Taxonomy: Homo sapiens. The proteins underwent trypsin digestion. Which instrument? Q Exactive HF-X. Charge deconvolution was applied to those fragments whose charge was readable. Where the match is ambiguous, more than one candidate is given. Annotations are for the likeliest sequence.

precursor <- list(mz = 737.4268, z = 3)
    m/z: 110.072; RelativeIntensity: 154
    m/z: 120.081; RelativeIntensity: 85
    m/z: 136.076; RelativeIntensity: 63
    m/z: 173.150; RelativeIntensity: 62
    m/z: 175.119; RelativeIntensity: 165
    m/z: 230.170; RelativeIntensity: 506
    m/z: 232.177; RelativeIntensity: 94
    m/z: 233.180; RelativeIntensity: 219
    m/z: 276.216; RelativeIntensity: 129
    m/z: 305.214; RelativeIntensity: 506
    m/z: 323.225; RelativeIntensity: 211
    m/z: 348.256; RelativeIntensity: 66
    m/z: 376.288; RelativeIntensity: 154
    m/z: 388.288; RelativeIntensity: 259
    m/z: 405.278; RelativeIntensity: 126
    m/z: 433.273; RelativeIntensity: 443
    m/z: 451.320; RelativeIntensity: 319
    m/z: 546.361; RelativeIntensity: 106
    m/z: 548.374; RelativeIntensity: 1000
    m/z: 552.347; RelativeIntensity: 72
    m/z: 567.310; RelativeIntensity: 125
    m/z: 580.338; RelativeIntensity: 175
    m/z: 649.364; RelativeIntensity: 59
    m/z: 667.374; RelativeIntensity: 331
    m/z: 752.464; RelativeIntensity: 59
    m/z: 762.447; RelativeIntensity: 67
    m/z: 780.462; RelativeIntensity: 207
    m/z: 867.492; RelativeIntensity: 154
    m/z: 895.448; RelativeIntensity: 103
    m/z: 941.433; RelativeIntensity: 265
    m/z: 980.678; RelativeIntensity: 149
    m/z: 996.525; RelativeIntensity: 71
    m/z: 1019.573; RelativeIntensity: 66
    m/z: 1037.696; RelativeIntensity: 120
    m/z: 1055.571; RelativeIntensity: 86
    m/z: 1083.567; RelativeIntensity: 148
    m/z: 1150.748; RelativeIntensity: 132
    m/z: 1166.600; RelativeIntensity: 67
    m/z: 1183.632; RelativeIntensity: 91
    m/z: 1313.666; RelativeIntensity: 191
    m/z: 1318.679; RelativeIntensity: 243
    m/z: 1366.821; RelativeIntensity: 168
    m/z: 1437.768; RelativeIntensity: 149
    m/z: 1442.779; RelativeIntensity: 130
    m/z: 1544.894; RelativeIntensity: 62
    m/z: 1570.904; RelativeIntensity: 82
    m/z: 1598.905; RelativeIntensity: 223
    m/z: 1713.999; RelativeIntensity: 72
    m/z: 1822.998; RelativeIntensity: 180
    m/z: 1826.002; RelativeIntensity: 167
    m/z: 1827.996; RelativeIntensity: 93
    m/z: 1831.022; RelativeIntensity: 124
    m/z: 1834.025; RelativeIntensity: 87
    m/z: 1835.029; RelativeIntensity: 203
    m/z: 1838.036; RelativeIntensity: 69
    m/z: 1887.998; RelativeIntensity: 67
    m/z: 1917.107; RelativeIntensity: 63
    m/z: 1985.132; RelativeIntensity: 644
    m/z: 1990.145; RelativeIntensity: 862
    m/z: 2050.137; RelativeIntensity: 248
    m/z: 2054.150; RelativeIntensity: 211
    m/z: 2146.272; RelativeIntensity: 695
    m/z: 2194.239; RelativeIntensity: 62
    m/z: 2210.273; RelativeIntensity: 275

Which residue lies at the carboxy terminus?
K, lysine.

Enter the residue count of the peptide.
11 amino acid residues.

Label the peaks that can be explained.
451.32 -> y1 +K(+304.21), 548.37 -> y2 +P, 980.68 -> y3 +K(+304.21), 433.27 -> b1 +(+304.21)-Q, 580.34 -> b2 +F, 667.37 -> b3 +S, 780.46 -> b4 +I, 867.49 -> b5 +S, 996.53 -> b6 +E, 1083.57 -> b7 +S, 1150.75 -> y5-CH4SO, 1366.82 -> y7-CH4SO, 1714.00 -> y10-CH4SO, 649.36 -> b3-H2O, 762.45 -> b4-H2O, 1166.60 -> b8-CH4SO, 1598.91 -> b9-CH4SO, 405.28 -> a1, 552.35 -> a2, 752.46 -> a4, 1055.57 -> a7, 2210.27 -> p, 120.08 -> imm. F, 305.21 -> intact tag

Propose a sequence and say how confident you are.
1. (+304.21)-QFSISESM(+15.99)K(+304.21)PK(+304.21) - very strong, 99%

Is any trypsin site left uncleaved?
There are none.

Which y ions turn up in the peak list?
y1, y2 and y3.

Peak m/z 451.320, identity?
The peak at m/z 451.320 belongs to y1, i.e. the last residue (K), charge 1+.